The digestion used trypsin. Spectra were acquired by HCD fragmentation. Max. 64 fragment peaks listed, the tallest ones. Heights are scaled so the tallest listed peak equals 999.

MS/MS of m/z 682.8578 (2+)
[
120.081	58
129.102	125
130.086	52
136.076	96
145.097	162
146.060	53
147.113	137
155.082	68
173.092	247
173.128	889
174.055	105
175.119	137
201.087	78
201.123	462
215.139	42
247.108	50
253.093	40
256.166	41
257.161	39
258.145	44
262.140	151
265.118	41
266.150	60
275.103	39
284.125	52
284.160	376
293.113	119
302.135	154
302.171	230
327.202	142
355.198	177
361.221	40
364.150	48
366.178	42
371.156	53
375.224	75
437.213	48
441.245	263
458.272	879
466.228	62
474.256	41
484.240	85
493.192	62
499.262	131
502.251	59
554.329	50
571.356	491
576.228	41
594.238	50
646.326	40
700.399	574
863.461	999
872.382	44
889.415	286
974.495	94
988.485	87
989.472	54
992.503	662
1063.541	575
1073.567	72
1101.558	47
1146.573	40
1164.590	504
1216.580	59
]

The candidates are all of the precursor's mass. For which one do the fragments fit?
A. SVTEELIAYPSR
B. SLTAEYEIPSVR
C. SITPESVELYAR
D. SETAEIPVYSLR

Candidate B: SLTAEYEIPSVR.

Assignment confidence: 99%
Assigned peaks:
ion	m/z
immonium Y	136.076
int. TA-CO	145.097
int. TA-H2O	155.082
int. TA	173.092
a2	173.128
y1	175.119
int. AE	201.087
b2	201.123
int. LT	215.139
y2-NH3	257.161
int. EY-CO	265.118
int. EY-H2O	275.103
int. TAE-H2O	284.125
b3-H2O	284.160
int. EY	293.113
int. TAE	302.135
b3	302.171
b4-H2O	355.198
y3	361.221
int. AEY	364.150
y4-NH3	441.245
y4	458.272
a5	474.256
b5-H2O	484.240
int. AEYE	493.192
b5	502.251
y5-NH3	554.329
y5	571.356
y6	700.399
y7	863.461
y8-H2O	974.495
y8	992.503
y9	1063.541
y10-H2O	1146.573
y10	1164.590